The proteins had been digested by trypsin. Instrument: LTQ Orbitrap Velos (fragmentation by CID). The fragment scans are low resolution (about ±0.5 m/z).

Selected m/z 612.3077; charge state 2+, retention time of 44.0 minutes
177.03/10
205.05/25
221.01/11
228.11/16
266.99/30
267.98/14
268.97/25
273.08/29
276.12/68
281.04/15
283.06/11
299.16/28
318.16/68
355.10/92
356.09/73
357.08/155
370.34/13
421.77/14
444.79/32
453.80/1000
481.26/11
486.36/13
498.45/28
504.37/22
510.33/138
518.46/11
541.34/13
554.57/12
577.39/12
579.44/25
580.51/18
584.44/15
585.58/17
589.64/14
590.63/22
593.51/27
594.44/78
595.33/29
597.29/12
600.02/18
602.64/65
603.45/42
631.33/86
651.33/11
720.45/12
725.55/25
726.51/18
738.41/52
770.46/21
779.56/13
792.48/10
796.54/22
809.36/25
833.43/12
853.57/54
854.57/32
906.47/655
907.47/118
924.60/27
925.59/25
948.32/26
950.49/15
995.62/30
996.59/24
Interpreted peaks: 276.12 -> y2 +TR; 504.37 -> y4 +ID; 738.41 -> y6 +SM(+15.99); 809.36 -> y7 +A; 906.47 -> y8 +P; 453.80 -> y8++; 510.33 -> y9++ +I; 205.05 -> b2 +GF; 318.16 -> b3 +I; 948.32 -> b9; 907.47 -> y8 M+1
Best match: GFIPASM(+15.99)IDTR, secure
Modifications: oxidation on M7
Formula: C53H86N14O17S
Calculated monoisotopic mass: 1222.6016 Da
Error: -0.6 ppm
Share of listed intensity explained: 60%
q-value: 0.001